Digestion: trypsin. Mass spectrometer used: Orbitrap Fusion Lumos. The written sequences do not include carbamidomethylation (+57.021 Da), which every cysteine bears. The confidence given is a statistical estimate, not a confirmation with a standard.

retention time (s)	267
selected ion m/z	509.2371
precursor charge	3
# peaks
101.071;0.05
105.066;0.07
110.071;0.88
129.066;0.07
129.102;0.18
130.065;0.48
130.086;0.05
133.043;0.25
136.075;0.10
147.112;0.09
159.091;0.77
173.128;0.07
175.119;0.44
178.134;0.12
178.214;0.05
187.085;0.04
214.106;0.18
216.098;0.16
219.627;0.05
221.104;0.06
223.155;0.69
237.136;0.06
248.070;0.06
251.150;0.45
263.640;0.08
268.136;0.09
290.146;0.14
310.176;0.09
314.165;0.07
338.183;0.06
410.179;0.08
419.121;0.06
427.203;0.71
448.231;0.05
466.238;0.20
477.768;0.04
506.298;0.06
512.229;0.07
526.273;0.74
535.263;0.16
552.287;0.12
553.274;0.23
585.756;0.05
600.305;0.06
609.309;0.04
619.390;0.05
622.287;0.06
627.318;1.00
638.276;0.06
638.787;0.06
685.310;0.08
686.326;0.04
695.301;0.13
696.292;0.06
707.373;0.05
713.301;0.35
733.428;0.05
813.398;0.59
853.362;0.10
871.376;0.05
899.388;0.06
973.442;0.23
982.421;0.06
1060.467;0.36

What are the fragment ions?
| m/z | ion |
|---|---|
| 175.12 | y1 +R |
| 290.15 | y2 +D |
| 427.20 | y3 +H |
| 214.11 | y3^2 |
| 526.27 | y4 +V |
| 263.64 | y4^2 |
| 627.32 | y5 +T |
| 314.17 | y5^2 |
| 813.40 | y6 +W |
| 973.44 | y7 +C |
| 1060.47 | y8 +S |
| 638.28 | y10^2 +SQ |
| 251.15 | b2 +HI |
| 338.18 | b3 +S |
| 466.24 | b4 +Q |
| 553.27 | b5 +S |
| 713.30 | b6 +C |
| 899.39 | b7 +W |
| 410.18 | y3-NH3 |
| 609.31 | y5-H2O |
| 585.76 | y9-H2O^2 |
| 448.23 | b4-H2O |
| 535.26 | b5-H2O |
| 268.14 | b5-H2O^2 |
| 695.30 | b6-H2O |
| 982.42 | b8-H2O |
| 223.16 | a2 |
| 685.31 | a6 |
| 216.10 | SQ internal |
| 237.14 | VH internal |
| 248.07 | SC internal |
| 101.07 | imm Q |
| 110.07 | imm H |
| 133.04 | imm C(cam) |
| 159.09 | imm W |

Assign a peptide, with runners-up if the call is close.
1) HISQSCWTVHDR: 99%

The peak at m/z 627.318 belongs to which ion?
The ion y5 accounts for m/z 627.318: the last 5 residues (TVHDR), charge 1+.